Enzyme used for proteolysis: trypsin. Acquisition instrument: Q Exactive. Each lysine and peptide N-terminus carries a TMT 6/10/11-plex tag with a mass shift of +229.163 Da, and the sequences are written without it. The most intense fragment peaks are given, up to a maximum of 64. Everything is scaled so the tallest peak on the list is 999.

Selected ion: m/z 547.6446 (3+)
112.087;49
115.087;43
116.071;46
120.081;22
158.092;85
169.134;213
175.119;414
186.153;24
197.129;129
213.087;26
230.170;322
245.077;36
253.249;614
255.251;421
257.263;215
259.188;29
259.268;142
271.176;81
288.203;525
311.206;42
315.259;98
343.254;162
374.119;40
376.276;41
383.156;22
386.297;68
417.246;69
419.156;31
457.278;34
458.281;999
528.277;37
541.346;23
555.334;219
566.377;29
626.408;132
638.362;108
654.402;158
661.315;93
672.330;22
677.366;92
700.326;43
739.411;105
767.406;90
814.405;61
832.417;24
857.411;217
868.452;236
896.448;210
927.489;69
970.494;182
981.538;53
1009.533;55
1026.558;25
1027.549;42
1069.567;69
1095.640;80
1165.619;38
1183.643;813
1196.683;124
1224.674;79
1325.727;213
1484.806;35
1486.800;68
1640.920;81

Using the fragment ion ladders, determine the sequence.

Charge 3+ and m/z 547.6446 put the neutral mass of the precursor at 1639.912 Da.

y ions, from the C-terminus, starting at water plus a proton (19.018):
y1 175.119: +156.101 = R
y2 288.203: +113.084 = L/I
y3 417.246: +129.043 = E
y5 661.315: +244.069 = possibly D + E, or M(+15.99) + P
y 1183.643: +522.328 = an unresolved gap
The whole peptide (MH+) lies 457.28 above the last y ion, matching possibly D + L/I, or E + V, after taking off the terminal +229.16

Series: b; read from: N-terminus; start: a proton (1.007):
b1 343.254: +342.247 = L/I with the terminal +229.16
b2 458.281: +115.027 = D
b3 555.334: +97.053 = P
b4 654.402: +99.068 = V
b 1095.640: +441.238 = an unresolved gap
b 1224.674: +129.034 = E
The gap from the last b ion to the whole peptide (MH+, less water) is 398.23, which corresponds to an unresolved gap

From b 654.402, y 661.315 and the neutral mass: 326.21 = an unresolved gap
From b 1095.640, y 661.315 and the neutral mass: 115.03 = D

Putting the steps together: LDPV[gap 326.21]DEELR. This is not a full sequence. Leu and Ile weigh the same, so both are written L.

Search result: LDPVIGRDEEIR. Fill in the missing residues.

The gap of 326.21 is IGR, calculated 326.207.
Calculated mass 1639.910 Da; observed 1639.912 Da.

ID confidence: 99%
Labelled peaks: {"imm. R-NH3": 112.087, "y1-NH3": 158.092, "int. PV-CO": 169.134, "y1": 175.119, "int. PV": 197.129, "int. DP": 213.087, "intact tag": 230.170, "int. DE": 245.077, "y2-NH3": 271.176, "y2": 288.203, "a1": 315.259, "b1": 343.254, "int. DEE": 374.119, "y3": 417.246, "b2": 458.281, "y4-H2O": 528.277, "b3": 555.334, "a4": 626.408, "int. PVIGRD": 638.362, "b4": 654.402, "y5": 661.315, "b10^2": 677.366, "y7-NH3": 857.411, "y8-NH3": 970.494, "y9-NH3": 1069.567, "b8": 1095.640, "y10": 1183.643, "a9": 1196.683, "b9": 1224.674, "parent": 1640.920}